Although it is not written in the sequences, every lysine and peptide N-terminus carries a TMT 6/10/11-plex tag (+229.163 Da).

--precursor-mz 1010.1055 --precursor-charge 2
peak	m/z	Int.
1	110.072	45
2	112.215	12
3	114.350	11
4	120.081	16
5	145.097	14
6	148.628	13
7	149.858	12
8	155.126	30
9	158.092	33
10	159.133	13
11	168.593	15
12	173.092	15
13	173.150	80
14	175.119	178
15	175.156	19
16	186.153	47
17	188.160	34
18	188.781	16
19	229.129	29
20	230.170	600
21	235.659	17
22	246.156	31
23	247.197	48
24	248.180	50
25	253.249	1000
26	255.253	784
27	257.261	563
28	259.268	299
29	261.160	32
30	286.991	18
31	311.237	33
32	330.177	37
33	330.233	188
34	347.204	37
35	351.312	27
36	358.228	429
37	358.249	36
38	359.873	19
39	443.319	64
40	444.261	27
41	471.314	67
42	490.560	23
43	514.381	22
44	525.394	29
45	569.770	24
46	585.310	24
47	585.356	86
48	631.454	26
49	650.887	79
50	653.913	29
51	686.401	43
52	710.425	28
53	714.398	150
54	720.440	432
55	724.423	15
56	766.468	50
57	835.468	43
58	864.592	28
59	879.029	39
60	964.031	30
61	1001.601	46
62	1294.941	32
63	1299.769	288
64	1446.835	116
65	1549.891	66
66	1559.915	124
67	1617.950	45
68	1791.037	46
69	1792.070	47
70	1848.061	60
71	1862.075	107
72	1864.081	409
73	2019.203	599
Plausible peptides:
  QINEIKDFLLTAR (0.99)
Monoisotopic mass: 2018.1930 Da
Intensity explained: 44%
Bond coverage: 11 of 12
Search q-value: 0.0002
Order taken from the database: I5-K6
Labelled peaks: 175.119 -> y1+; 246.156 -> y2+; 347.204 -> y3+; 720.440 -> y6+; 835.468 -> y7+; 358.228 -> b1+; 471.314 -> b2+; 585.356 -> b3+; 714.398 -> b4+; 1299.769 -> b7+; 1446.835 -> b8+; 1559.915 -> b9+; 158.092 -> y1-NH3+; 229.129 -> y2-NH3+; 330.177 -> y3-NH3+; 330.233 -> a1+; 443.319 -> a2+; 686.401 -> a4+; 2019.203 -> precursor+; 120.081 -> imm F; 230.170 -> cleaved tag

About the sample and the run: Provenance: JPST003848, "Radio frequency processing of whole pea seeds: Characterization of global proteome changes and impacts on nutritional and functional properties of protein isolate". The sample analysed here came from Lathyrus oleraceus subsp. oleraceus. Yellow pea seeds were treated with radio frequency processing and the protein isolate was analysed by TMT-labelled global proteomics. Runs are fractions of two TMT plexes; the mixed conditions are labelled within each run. The sample: material: seed protein isolate. The proteins were cleaved with trypsin. MS instrument: Q Exactive.